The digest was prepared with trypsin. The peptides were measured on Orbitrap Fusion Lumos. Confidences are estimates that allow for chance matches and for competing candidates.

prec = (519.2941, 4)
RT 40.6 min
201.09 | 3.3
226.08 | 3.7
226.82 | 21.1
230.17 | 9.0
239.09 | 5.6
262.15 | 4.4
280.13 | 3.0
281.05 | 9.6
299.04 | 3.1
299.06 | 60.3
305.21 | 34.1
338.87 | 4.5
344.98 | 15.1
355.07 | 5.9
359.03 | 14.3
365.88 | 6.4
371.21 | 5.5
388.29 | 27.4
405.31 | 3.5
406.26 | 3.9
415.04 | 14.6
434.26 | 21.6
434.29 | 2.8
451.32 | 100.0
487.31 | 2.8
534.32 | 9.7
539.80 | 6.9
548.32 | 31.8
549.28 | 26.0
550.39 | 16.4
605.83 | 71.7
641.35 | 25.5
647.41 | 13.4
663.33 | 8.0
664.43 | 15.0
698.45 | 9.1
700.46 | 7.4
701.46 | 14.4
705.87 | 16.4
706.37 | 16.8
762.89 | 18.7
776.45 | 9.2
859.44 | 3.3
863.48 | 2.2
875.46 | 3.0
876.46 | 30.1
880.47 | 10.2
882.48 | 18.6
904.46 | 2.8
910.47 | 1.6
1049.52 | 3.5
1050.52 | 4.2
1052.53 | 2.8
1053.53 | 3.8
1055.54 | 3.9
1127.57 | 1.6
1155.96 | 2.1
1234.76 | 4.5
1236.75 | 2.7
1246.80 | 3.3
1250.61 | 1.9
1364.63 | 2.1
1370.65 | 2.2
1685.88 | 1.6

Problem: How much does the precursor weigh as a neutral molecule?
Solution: The value is 2073.147 Da, the product of (m/z − 1.00728) and 4.

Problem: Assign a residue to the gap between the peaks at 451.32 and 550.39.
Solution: A difference of 99.07 is observed; it matches valine (V), residue mass 99.07.

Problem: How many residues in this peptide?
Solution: Residue count: 10.

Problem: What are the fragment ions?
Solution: {"y_1 +K(tmtpro)": 451.32, "y_2 +V": 550.39, "y_3 +N": 664.43, "b_1 +(tmtpro)-E": 434.26, "b_2 +D": 549.28, "b_3 +N": 663.33, "b_4^2+ +K(tmtpro)": 548.32, "b_5^2+ +D": 605.83, "b_6^2+ +A": 641.35, "b_7^2+ +E": 705.87, "b_8^2+ +N": 762.89, "y_1-NH3": 434.29, "y_3-NH3": 647.41, "y_4-NH3": 776.45, "b_4-NH3^2+": 539.80, "a_1": 406.26, "internal AE": 201.09, "tag ion": 305.21, "b_7^2+ isotope": 706.37}

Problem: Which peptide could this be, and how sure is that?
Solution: (tmtpro)-EDNK(tmtpro)DAENVK(tmtpro)
Assignment confidence: very high, 99%

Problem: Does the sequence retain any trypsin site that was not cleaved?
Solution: n = 1; after K4.

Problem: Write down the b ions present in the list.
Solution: b1, b2, b3, b4, b5, b6, b7 and b8.

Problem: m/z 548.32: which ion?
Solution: The signal at m/z 548.32 corresponds to b_4^2+, namely the first 4 residues (EDNK), charge 2+.

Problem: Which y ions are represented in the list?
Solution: y1, y2 and y3.